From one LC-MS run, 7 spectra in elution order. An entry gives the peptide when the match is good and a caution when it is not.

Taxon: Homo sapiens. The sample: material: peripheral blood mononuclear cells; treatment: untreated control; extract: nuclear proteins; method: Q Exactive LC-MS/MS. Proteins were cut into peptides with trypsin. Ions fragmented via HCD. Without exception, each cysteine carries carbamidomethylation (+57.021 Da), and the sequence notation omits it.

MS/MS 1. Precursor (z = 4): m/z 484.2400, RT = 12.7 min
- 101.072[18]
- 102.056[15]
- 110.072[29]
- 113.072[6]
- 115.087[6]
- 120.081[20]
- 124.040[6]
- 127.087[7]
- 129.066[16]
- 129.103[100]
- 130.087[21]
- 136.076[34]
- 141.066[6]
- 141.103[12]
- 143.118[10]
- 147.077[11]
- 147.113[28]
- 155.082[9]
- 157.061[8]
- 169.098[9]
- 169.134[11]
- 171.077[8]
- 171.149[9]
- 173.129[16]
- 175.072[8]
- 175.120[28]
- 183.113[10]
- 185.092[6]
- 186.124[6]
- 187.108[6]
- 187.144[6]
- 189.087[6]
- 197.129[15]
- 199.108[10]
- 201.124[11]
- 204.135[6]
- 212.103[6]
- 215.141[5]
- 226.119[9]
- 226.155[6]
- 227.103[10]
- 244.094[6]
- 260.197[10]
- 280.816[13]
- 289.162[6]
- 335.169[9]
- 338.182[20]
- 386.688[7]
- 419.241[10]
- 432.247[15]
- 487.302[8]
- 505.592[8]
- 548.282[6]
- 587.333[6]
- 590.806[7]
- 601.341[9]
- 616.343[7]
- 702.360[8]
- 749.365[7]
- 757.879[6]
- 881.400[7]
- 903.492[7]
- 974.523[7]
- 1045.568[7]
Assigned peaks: y1 at 147.11; y2 at 260.20; y8 at 903.49; y9 at 974.52; y10 at 1045.57; y11(2+) at 587.33; y13(2+) at 702.36; b2 at 201.12; y1-H2O at 129.10; y1-NH3 at 130.09; y14-NH3(2+) at 757.88; b2-H2O at 183.11; a2 at 173.13; imm Q at 101.07; imm E at 102.06
Proposed sequence: LSSDQN(deam)DKAASAAREELK (high, 85%); else something unlisted (very low, 15%)
Bonds covered: 8 of 17 | Protein match: Lamin-B2 (LMNB2, Q03252)

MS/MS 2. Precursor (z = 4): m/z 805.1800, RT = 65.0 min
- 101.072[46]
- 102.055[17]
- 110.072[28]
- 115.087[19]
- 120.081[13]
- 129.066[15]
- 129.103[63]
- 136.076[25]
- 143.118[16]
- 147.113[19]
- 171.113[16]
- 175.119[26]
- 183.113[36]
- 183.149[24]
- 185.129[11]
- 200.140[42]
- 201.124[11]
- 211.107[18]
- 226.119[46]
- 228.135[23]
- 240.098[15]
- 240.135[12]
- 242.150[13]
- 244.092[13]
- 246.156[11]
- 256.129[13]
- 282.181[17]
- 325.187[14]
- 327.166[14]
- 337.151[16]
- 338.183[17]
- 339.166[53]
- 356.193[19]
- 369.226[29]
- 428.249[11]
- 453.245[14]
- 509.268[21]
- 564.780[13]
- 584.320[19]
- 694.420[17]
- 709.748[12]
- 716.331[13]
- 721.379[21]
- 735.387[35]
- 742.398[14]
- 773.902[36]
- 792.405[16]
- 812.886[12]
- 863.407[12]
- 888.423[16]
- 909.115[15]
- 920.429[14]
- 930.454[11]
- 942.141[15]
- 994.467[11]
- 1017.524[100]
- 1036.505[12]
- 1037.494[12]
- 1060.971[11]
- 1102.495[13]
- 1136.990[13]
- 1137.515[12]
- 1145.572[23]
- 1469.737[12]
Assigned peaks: y1 at 175.12; y3 at 369.23; y5 at 584.32; y6 at 721.38; y7 at 792.41; y9 at 1017.52; y9(2+) at 509.27; y10 at 1145.57; y13 at 1469.74; y13(2+) at 735.39; b2 at 228.14; b3 at 356.19; y10-NH3(2+) at 564.78; b2-NH3 at 211.11; b3-H2O at 338.18; b3-NH3 at 339.17; b9-H2O at 1036.51; b9-NH3 at 1037.49; a1 at 101.07; a2 at 200.14; internal QP at 226.12; internal QL at 242.15; internal VQP at 325.19; internal QVQP at 453.25; imm E at 102.06; imm H at 110.07
Proposed sequence: QVQLQQEAEPLKQVQPQVQPQAHSQPPR as its M+1 isotope (high, 90%)
Bonds covered: 10 of 27 | Protein match: Cip1-interacting zinc finger protein (CIZ1, Q9ULV3)

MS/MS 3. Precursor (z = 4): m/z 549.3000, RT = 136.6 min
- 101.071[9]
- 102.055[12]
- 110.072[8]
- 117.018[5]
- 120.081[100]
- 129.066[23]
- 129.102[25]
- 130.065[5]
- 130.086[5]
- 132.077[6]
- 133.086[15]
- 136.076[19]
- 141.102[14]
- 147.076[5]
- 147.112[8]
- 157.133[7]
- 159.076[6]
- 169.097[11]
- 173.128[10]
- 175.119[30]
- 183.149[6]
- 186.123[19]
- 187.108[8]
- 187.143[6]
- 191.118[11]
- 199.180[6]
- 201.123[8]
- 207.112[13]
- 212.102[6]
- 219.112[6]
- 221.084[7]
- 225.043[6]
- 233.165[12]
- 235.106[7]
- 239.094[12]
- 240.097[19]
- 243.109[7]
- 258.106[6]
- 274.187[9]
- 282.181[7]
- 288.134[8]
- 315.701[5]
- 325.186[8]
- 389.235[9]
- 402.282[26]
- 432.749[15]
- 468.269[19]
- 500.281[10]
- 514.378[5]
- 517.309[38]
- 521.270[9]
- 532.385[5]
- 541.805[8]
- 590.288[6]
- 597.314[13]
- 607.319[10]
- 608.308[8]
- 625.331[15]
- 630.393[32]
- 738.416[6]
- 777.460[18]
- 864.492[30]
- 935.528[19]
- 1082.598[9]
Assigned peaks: y1 at 175.12; y2 at 274.19; y3 at 402.28; y4 at 517.31; y5 at 630.39; y5(2+) at 315.70; y6 at 777.46; y6(2+) at 389.24; y7 at 864.49; y7(2+) at 432.75; y8 at 935.53; y8(2+) at 468.27; y9 at 1082.60; y9(2+) at 541.81; y4-NH3 at 500.28; b5-H2O at 625.33; b6-H2O at 738.42; internal AS at 159.08; internal FA-CO at 191.12; internal SF-CO at 207.11; internal FA at 219.11; internal SF at 235.11; imm Q at 101.07; imm E at 102.06; imm F at 120.08
Proposed sequence: (carb)-EQIKTLNNKFASFIDKVR (high, 85%); else EQIK(carb)TLNNKFASFIDKVR (very low, 5%)
Bonds covered: 9 of 17

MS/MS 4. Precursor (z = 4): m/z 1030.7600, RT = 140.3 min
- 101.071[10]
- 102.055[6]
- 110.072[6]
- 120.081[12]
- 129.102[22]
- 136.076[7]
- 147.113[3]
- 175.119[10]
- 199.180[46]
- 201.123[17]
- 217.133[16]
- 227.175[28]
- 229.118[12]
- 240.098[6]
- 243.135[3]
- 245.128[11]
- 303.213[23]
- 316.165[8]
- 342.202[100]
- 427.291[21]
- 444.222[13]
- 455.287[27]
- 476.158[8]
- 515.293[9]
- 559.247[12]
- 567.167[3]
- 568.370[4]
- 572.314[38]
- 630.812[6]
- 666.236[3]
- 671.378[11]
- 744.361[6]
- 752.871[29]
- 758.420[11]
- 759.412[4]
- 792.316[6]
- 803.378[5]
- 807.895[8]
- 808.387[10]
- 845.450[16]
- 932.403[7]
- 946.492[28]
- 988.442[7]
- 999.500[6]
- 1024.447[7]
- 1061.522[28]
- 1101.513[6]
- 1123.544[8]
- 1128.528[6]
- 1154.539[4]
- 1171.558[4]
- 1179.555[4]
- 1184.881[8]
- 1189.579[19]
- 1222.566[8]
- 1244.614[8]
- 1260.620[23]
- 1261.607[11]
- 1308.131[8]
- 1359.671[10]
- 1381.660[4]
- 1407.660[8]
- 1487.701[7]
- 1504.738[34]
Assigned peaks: y1 at 147.11; y2 at 303.21; y4 at 515.29; y5 at 572.31; y6 at 671.38; y7 at 758.42; y8 at 845.45; y9 at 946.49; y9(3+) at 316.17; y10 at 1061.52; y11 at 1189.58; y12 at 1260.62; y12(2+) at 630.81; y14 at 1504.74; y14(2+) at 752.87; b2 at 227.18; b3 at 342.20; b4 at 455.29; b5 at 568.37; b12 at 1359.67; b23(2+) at 1308.13; y1-H2O at 129.10; y11-H2O at 1171.56; y14-NH3 at 1487.70; y14-NH3(2+) at 744.36; y15-H2O(2+) at 807.90; y15-NH3(2+) at 808.39; a2 at 199.18; a4 at 427.29; internal LD-CO at 201.12; internal PF-CO at 217.13; internal LD at 229.12; internal EL at 243.14; internal PF at 245.13; internal QPFA at 444.22; internal PFAQD at 559.25; imm Q at 101.07; imm E at 102.06; imm F at 120.08
Proposed sequence: ILDILGETCKSEPVKEESSELEQPFAQDTSSVGPDRK as its M+1 isotope (high, 90%)
Bonds covered: 17 of 36

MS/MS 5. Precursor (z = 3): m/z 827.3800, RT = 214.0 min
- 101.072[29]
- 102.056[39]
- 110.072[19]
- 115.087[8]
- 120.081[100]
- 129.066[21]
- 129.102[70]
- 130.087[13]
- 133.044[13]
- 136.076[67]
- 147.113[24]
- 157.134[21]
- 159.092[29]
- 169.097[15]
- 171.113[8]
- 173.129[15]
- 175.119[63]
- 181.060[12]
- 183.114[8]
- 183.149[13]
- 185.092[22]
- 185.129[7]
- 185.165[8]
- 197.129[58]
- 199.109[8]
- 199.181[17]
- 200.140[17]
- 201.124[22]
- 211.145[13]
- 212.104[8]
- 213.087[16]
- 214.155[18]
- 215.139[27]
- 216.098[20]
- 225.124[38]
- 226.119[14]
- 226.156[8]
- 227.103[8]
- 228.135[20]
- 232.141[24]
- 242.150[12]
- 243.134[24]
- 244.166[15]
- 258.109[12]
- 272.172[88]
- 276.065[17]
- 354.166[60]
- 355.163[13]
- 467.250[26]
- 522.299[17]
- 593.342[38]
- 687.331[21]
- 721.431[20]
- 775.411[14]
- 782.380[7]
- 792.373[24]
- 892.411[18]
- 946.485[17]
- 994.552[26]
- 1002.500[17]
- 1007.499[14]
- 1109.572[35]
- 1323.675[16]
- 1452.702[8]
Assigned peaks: y1 at 175.12; y4 at 522.30; y5 at 593.34; y6 at 721.43; y8 at 994.55; y9 at 1109.57; y11 at 1323.68; y12 at 1452.70; b2 at 225.12; b3 at 354.17; b4 at 467.25; y13-NH3(2+) at 782.38; a2 at 197.13; imm Q at 101.07; imm E at 102.06; imm F at 120.08; imm C(cam) at 133.04; imm W at 159.09
Proposed sequence: (pyro)-QIELACDSQEDVDSWKASFLR (high, 90%)
Bonds covered: 11 of 20 | Protein match: Dynamin-2 (DNM2, P50570)

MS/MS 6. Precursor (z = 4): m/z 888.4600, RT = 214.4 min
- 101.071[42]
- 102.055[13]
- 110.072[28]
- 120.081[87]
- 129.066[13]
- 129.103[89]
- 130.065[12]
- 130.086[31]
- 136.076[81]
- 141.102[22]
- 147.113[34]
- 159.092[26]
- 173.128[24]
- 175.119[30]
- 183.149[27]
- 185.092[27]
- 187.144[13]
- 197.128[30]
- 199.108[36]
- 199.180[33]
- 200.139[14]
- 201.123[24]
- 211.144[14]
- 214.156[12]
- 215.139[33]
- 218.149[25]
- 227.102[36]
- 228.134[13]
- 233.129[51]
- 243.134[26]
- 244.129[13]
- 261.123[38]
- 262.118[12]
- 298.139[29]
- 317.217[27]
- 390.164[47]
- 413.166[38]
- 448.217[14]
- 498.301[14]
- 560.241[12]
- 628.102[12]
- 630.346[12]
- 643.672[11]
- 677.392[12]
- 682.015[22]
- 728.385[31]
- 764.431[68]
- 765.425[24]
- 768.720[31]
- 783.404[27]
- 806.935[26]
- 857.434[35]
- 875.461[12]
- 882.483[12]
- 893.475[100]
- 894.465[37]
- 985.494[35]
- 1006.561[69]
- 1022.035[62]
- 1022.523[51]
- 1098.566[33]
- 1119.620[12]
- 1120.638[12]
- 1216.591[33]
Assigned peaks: y1 at 147.11; y2 at 218.15; y3 at 317.22; y6 at 677.39; y7 at 764.43; y8 at 893.48; y9 at 1006.56; y10 at 1119.62; b4 at 498.30; b6 at 728.39; b7 at 857.43; b8 at 985.49; b9 at 1098.57; b17(2+) at 1022.04; b20(2+) at 1216.59; y1-H2O at 129.10; y1-NH3 at 130.09; y2-H2O at 200.14; y2-NH3 at 201.12; y8-H2O at 875.46; b13-H2O(2+) at 806.94; internal PE-CO at 199.11; internal EI-CO at 215.14; internal PE at 227.10; internal PY-CO at 233.13; internal EI at 243.13; internal PY at 261.12; internal FN at 262.12; internal PEA at 298.14; internal PYE at 390.16; internal PEAD at 413.17; internal SFNV at 448.22; imm Q at 101.07; imm E at 102.06; imm F at 120.08; imm Y at 136.08
Proposed sequence: IRLDTEEQLKEKFPEADPYEIIESFNVVAK (high, 90%)
Bonds covered: 14 of 29 | Protein match: Polyribonucleotide nucleotidyltransferase 1, mitochondrial (PNPT1, Q8TCS8)

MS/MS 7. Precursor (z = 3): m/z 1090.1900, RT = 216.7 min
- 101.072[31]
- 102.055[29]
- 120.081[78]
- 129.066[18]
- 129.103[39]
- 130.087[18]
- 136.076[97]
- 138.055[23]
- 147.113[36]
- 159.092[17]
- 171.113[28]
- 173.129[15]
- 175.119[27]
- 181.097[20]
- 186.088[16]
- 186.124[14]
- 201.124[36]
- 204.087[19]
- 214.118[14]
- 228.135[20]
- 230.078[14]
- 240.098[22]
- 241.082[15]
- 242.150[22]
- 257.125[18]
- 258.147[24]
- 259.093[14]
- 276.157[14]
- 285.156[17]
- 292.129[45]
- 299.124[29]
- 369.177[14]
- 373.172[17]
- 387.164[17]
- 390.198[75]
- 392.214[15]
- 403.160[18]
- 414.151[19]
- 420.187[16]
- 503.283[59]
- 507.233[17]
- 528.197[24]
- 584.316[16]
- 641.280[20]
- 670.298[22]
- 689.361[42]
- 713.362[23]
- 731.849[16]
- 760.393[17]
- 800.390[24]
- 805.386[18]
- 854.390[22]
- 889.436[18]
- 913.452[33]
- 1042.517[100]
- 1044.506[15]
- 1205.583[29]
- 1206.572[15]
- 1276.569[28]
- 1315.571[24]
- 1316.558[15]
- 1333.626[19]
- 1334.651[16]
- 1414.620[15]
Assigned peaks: y1 at 147.11; y2 at 276.16; y3 at 390.20; y4 at 503.28; y5 at 689.36; y6 at 760.39; y7 at 889.44; y10 at 1276.57; b2 at 186.09; b5 at 584.32; b6 at 713.36; b7 at 800.39; b9 at 1042.52; b10 at 1205.58; y1-H2O at 129.10; y1-NH3 at 130.09; y2-H2O at 258.15; y3-NH3 at 373.17; internal VA at 171.11; internal SL-CO at 173.13; internal NV-CO at 186.12; internal SL at 201.12; internal NV at 214.12; internal IN at 228.14; internal EE-H2O at 241.08; internal QQ at 257.13; internal EE at 259.09; internal VAN at 285.16; internal YQ at 292.13; internal EAW at 387.16; internal YQQ at 420.19; imm Q at 101.07; imm E at 102.06; imm F at 120.08; imm Y at 136.08; imm W at 159.09
Proposed sequence: GQRLEESLEYQQFVANVEEEEAWINEK as its M+1 isotope (moderate, 80%); else GQRLEESLEYQQ(deam)FVANVEEEEAWINEK (very low, 10%)
Protein match: Spectrin alpha chain, non-erythrocytic 1 (SPTAN1, Q13813)